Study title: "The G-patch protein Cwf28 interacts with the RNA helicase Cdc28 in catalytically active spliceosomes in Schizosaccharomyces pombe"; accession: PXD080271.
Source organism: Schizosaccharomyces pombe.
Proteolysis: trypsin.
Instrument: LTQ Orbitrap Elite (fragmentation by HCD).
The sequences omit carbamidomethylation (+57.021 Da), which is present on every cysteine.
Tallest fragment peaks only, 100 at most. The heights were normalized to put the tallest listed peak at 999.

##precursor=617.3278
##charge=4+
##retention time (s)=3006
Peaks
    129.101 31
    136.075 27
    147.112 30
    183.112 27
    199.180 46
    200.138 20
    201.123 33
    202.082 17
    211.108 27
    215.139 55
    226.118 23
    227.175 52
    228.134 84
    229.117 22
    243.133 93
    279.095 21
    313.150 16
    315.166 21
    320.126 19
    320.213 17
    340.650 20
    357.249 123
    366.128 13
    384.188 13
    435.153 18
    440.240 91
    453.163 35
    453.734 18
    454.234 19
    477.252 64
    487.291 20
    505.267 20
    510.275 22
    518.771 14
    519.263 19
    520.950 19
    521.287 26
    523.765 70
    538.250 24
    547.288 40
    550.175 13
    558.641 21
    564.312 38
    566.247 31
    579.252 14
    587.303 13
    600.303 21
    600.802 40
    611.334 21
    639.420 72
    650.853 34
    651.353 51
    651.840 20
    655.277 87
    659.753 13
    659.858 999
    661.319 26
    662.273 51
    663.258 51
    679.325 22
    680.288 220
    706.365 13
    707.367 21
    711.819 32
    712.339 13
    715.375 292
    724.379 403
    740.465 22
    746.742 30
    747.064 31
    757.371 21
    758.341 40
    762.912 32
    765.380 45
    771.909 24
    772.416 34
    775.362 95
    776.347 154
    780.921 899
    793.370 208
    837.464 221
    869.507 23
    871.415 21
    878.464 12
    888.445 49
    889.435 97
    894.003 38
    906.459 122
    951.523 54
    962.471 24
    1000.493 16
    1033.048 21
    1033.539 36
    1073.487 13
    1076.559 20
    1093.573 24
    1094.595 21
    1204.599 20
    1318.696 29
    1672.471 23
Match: LNSSYDLLIEPQSHETPGKPLK
P(correct): 99%
Could also be: none found
Calculated monoisotopic mass: 2465.2802 Da; Mass error: +0.8 ppm; Share of listed intensity explained: 82%; Bonds covered: 15 of 21; Protein: Pre-mRNA-splicing factor ATP-dependent RNA helicase-like protein cdc28 (cdc28, Q10752); Observed mass: 2465.282 Da; Stretches of unproven order: L1-N2, Q12-H14, P17-K19, P20-L21
Annotation: {"129.101": "y1-H2O+", "136.075": "imm. Y", "147.112": "y1+", "199.180": "internal LL-CO", "200.138": "a2+", "201.123": "internal DL-CO", "202.082": "internal NS", "211.108": "b2-NH3+", "215.139": "internal IE-CO", "226.118": "internal PQ", "227.175": "internal LL", "228.134": "b2+", "229.117": "internal DL", "243.133": "internal IE", "279.095": "internal YD", "313.150": "internal PQS", "315.166": "b3+", "320.213": "y6++", "357.249": "y3+", "366.128": "internal SYD", "384.188": "b4-H2O+", "440.240": "y12+++", "453.163": "internal SSYD", "505.267": "internal YDLL", "520.950": "y14+++", "521.287": "y14+++ M+1", "558.641": "y15+++", "579.252": "internal PQSHE", "611.334": "y11++", "639.420": "y6+", "650.853": "y12-H2O++", "651.353": "y12-H2O++ M+1", "659.858": "y12++", "662.273": "b6-H2O+", "663.258": "b6-NH3+", "680.288": "b6+", "715.375": "y13-H2O++", "724.379": "y13++", "740.465": "y7+", "747.064": "y20+++", "765.380": "a7+", "771.909": "y14-H2O++", "772.416": "y14-H2O++ M+1", "775.362": "b7-H2O+", "776.347": "b7-NH3+", "780.921": "y14++", "793.370": "b7+", "837.464": "y15++", "869.507": "y8+", "878.464": "a8+", "888.445": "b8-H2O+", "889.435": "b8-NH3+", "894.003": "y16++", "906.459": "b8+", "951.523": "y17++", "1033.048": "y18++", "1076.559": "y19++"}